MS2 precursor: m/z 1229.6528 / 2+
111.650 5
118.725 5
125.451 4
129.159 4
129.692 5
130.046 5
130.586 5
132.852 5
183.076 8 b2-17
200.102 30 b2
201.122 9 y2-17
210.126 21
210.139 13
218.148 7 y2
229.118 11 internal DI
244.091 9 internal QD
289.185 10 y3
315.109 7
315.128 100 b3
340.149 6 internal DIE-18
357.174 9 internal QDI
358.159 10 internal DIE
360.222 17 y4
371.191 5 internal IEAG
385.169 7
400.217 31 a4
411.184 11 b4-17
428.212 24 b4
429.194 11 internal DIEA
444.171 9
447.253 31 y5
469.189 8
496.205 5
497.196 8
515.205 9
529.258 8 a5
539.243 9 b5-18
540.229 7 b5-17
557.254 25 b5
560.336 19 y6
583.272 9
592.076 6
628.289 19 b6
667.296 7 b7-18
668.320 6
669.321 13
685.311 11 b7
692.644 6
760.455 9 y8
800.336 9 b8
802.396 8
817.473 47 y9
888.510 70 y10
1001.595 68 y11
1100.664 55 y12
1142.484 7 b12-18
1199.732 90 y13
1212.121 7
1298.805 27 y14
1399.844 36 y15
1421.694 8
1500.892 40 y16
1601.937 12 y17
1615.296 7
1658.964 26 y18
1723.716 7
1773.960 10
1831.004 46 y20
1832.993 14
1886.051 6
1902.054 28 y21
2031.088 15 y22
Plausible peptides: {"AQDIEAGDGTTTVVVIAGSLLSAAAK": "confident"}
Mods: none | Elemental formula: C105H180N28O39 | Calculated monoisotopic mass: 2457.2962 Da | Error: -2.1 ppm | Intensity explained: 82% | Bond coverage: 22 of 25 | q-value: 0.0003 | Protein: T-complex protein 1 subunit delta (LOC116287567, A0A6P8HBP9) | Order not shown by the fragments: A1-Q2, S19-L20, A25-K26

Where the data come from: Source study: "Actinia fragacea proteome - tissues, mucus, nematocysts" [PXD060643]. Material from Actinia fragacea was analysed. SDT lysis with sonication (tissues homogenised), FASP with trypsin digestion, C18 desalting; nano-LC-MS/MS on PepMap C18 column, Q Exactive HF, positive mode, data-dependent top-15 acquisition. Sample details: extract: SDT buffer protein extract, trypsin digest. Cleavage enzyme: trypsin. The mass spectrometer was Q Exactive HF.